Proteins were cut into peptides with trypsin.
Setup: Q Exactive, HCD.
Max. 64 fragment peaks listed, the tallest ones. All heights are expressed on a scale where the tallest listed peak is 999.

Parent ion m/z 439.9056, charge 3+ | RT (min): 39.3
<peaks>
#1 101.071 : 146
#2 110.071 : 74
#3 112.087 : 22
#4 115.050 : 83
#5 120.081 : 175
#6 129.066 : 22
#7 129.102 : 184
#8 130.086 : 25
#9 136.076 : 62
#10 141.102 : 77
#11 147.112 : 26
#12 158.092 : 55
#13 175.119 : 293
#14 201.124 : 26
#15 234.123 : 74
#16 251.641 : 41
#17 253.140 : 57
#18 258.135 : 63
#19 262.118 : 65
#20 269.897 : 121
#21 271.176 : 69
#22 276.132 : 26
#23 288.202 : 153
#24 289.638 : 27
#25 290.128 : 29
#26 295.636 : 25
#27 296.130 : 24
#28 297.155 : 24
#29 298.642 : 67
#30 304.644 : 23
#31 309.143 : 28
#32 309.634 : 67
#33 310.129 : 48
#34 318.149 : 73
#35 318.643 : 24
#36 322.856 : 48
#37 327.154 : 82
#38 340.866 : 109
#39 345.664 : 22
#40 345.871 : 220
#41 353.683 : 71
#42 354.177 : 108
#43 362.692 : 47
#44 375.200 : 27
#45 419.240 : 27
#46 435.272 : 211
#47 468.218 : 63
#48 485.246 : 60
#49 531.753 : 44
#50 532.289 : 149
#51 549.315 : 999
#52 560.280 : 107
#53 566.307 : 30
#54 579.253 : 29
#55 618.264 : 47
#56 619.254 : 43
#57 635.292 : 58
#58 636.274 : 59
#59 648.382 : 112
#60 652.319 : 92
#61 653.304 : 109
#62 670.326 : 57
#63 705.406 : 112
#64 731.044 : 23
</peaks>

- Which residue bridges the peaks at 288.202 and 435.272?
  The difference is 147.070, which corresponds to phenylalanine (F), residue mass 147.068.

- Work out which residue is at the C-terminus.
  R, arginine.

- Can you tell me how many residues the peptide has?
  Residue count: 10.

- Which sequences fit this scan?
  QK[GG]NQGVNFLR - secure, 99%

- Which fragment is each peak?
  * 175.119 = y(1) +R
* 288.202 = y(2) +L
* 435.272 = y(3) +F
* 549.315 = y(4) +N
* 648.382 = y(5) +V
* 705.406 = y(6) +G
* 485.246 = b(3) +QK[GG]N
* 670.326 = b(5) +QG
* 158.092 = y(1)-NH3
* 271.176 = y(2)-NH3
* 532.289 = y(4)-NH3
* 354.177 = b(2)-NH3
* 468.218 = b(3)-NH3
* 234.123 = b(3)-H2O++
* 298.642 = b(4)-NH3++
* 652.319 = b(5)-H2O
* 653.304 = b(5)-NH3
* 327.154 = b(5)-NH3++
* 101.071 = a(1)
* 262.118 = NF internal
* 375.200 = NFL internal
* 112.087 = imm. R-NH3
* 120.081 = imm. F

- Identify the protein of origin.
  Charged multivesicular body protein 1B1 (Chmp1b1, Q99LU0), residues 58 to 67 (shared; other genes: 1).